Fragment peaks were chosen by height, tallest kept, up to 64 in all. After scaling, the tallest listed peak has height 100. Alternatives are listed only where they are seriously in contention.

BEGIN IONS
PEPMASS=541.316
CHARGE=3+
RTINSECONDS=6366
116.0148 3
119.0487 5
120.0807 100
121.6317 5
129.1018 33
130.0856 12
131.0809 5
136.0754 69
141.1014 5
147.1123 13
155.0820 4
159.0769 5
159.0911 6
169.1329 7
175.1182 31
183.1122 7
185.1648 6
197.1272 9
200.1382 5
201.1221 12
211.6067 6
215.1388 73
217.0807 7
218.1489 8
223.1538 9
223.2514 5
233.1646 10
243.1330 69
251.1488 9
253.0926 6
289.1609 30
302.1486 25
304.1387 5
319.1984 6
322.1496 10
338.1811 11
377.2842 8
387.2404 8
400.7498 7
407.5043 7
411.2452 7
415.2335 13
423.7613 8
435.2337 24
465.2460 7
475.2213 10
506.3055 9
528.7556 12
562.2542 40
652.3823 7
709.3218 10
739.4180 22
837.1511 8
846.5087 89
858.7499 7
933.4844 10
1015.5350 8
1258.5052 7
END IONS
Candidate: IEVPSHLPGFLLTAK (confidence 90%)
Formula: C77H124N18O20
Monoisotopic mass: 1620.9239 Da
Share of listed intensity explained: 58%
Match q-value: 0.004
Species: Mytilus edulis
Observed mass: 1620.926 Da
Stretches of unproven order: I1-E2, V3-L7, P8-L12
Peak identities:
| m/z | ion |
|---|---|
| 120.0807 | F immonium |
| 846.5087 | y8 |
| 215.1388 | a2 |
| 243.1330 | b2 |
| 129.1018 | y1-H2O |
| 302.1486 | int(PGF) |
| 435.2337 | int(PSHL) |
| 147.1123 | y1 |
| 415.2335 | int(LPGF) |
| 201.1221 | y2-NH3 |
| 130.0856 | y1-NH3 |
| 338.1811 | int(SHL) |
| 322.1496 | int(PSH) |
| 197.1272 | int(VP) |
| 251.1488 | int(HL) |
| 223.1538 | int(HL-CO) |
| 423.7613 | y8++ |
| 218.1489 | y2 |
| 652.3823 | b12++ |
| 169.1329 | int(VP-CO) |
| 319.1984 | y3 |
| 304.1387 | int(PSH-H2O) |
| 200.1382 | y2-H2O |
| 155.0820 | int(PG) |

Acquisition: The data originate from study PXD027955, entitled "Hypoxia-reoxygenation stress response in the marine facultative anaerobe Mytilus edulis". The origin of the sample is Mytilus edulis. Enzyme: trypsin. Spectra were acquired on Q Exactive.